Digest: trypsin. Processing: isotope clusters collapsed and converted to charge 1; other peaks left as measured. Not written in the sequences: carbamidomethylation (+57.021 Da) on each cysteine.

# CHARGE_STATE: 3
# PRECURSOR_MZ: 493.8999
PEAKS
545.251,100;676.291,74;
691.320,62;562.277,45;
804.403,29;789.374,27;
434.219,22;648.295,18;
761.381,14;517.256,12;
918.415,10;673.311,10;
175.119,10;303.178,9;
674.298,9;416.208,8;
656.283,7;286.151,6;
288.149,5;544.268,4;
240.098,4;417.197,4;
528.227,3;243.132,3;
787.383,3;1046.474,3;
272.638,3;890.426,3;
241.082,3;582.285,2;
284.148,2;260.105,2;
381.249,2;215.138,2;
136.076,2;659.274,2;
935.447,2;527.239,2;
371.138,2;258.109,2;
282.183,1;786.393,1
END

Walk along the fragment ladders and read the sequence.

The neutral mass is 1478.678 Da for the 3+ precursor at m/z 493.8999.

y series, reading in from the C-terminus, initial value water plus a proton (19.018):
y1 175.119: +156.101 = R
y2 303.178: +128.059 = Q
y3 434.219: +131.041 = M
y4 562.277: +128.058 = Q
y5 691.320: +129.043 = E
y6 804.403: +113.083 = L/I
y7 935.447: +131.044 = M
From the final y ion to the whole peptide (MH+): 544.24 = a gap (residues unknown)

From a start of one proton (1.007), the b ions read from the N-terminal end:
b2 288.149: +287.142 = a gap, perhaps M + R, or T + W
b3 416.208: +128.059 = Q
b4 545.251: +129.043 = E
b5 676.291: +131.040 = M
b6 789.374: +113.083 = L/I
b7 918.415: +129.041 = E
b8 1046.474: +128.059 = Q
Taking water and the last b ion from MH+ leaves 415.20 = a gap (residues unknown)

From these steps alone: [gap 287.142]QEMLEQMQR. Each L may be isoleucine.

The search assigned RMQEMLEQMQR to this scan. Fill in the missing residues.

The gap of 287.142 is RM, calculated 287.142.
Total: 1478.679 Da calculated, 1478.678 Da from the precursor.

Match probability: 99%
Peaks accounted for: 175.119 (y1); 215.138 (int LE-CO); 240.098 (int QE-H2O); 243.132 (int LE); 258.109 (int QE); 260.105 (int MQ); 286.151 (y2-NH3); 288.149 (b2); 303.178 (y2); 416.208 (b3); 434.219 (y3); 517.256 (a4); 527.239 (b4-H2O); 528.227 (b4-NH3); 544.268 (y4-H2O); 545.251 (b4); 562.277 (y4); 648.295 (a5); 673.311 (y5-H2O); 674.298 (y5-NH3); 676.291 (b5); 691.320 (y5); 761.381 (a6); 786.393 (y6-H2O); 787.383 (y6-NH3); 789.374 (b6); 804.403 (y6); 890.426 (a7); 918.415 (b7); 935.447 (y7); 1046.474 (b8)